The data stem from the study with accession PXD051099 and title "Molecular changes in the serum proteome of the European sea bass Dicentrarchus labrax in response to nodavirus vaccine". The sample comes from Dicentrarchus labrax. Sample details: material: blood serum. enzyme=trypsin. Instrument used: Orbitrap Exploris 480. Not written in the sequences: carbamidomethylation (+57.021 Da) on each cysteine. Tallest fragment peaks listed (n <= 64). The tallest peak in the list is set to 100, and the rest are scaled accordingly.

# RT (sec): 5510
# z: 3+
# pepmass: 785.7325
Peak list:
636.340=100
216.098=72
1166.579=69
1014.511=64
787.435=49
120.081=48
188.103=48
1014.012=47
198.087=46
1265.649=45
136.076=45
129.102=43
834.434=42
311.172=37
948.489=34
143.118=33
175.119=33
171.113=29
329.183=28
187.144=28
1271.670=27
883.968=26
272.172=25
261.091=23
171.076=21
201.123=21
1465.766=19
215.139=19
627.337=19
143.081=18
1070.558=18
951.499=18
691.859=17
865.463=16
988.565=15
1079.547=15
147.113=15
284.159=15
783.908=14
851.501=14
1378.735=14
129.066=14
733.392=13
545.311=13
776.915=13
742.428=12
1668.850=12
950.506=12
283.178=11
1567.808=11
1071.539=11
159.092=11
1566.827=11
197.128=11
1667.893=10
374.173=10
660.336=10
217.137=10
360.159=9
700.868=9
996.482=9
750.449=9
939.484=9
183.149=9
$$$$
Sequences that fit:
1) NTIMEVTTSLVSQYKDQLQ(+0.98)R, low, 60%
2) NTIMEVTTSLVSQYKDQ(+0.98)LQR, very low, 30%
3) NTIMEVTTSLVSQ(+0.98)YKDQLQR, very low, 5%
The fragments leave the site open.
Organism: Dicentrarchus labrax
Fragment ions (best match):
175.119  y1
545.311  y4
660.336  y5
951.499  y7
1079.547  y8
1166.579  y9
1265.649  y10
1378.735  y11
1465.766  y12
733.392  y12²⁺
1566.827  y13
783.908  y13²⁺
834.434  y14²⁺
883.968  y15²⁺
948.489  y16²⁺
1014.012  y17²⁺
1070.558  y18²⁺
216.098  b2
329.183  b3
939.484  y16-H2O²⁺
198.087  b2-H2O
311.172  b3-H2O
188.103  a2
187.144  int(TI-CO)
197.128  int(TI-H2O)
201.123  int(VT)
215.139  int(TI)
261.091  int(ME)
360.159  int(MEV)
374.173  int(IME)
136.076  imm(Y)
1014.511  y17²⁺+i